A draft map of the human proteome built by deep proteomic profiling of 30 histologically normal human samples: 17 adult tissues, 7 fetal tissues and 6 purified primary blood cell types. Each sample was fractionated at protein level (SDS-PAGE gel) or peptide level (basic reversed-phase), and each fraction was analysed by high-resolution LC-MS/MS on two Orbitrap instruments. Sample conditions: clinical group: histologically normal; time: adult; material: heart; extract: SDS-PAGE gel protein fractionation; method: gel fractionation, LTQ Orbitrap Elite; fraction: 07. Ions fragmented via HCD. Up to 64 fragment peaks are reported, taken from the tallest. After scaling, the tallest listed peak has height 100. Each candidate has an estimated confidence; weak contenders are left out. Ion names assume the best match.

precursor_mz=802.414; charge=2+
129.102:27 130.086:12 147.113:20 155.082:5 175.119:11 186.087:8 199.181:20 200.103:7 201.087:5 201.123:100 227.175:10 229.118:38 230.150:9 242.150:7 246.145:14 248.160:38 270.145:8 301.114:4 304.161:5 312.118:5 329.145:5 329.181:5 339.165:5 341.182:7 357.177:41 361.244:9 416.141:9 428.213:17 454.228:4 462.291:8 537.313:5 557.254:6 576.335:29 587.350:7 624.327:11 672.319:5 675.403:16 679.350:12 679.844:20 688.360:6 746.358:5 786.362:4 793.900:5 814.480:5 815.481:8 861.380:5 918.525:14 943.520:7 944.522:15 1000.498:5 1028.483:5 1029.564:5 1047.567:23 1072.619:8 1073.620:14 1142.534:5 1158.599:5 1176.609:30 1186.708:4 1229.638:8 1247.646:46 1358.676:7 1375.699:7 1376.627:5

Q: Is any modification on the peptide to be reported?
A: No reportable modification.

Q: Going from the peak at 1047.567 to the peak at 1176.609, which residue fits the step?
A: That is a gap of 129.042, so it matches glutamate (E) (residue mass 129.043).

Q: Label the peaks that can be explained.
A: y1 = 147.113; y2 = 248.160; y3 = 361.244; y4 = 462.291; y5 = 576.335; y6 = 675.403; y8 = 918.525; y9 = 1047.567; y10 = 1176.609; y11 = 1247.646; y11^2 = 624.327; y12 = 1375.699; y12^2 = 688.360; b2 = 229.118; b3 = 357.177; b4 = 428.213; b5 = 557.254; b9 = 1028.483; b10 = 1142.534; y1-H2O = 129.102; y1-NH3 = 130.086; y2-H2O = 230.150; y9-H2O = 1029.564; y10-H2O = 1158.599; y11-H2O = 1229.638; y12-NH3 = 1358.676; y12-H2O^2 = 679.350; y12-NH3^2 = 679.844; b3-H2O = 339.165; a2 = 201.123; a3 = 329.181; a9 = 1000.498; p-NH3^2 = 793.900; QA internal = 200.103; AE internal = 201.087; LQ internal = 242.150; QAE internal = 329.145

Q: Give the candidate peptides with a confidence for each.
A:
1. DLQAEEDKVNTLTK | 99%

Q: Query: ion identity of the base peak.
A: Ion: a2. m/z: 201.123. Corresponds to the first 2 residues (DL), charge 1+, minus CO.

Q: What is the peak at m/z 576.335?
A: m/z 576.335 corresponds to y5, i.e. the last 5 residues (NTLTK), charge 1+.

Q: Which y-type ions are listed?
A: y1, y2, y3, y4, y5, y6, y8, y9, y10, y11 and y12.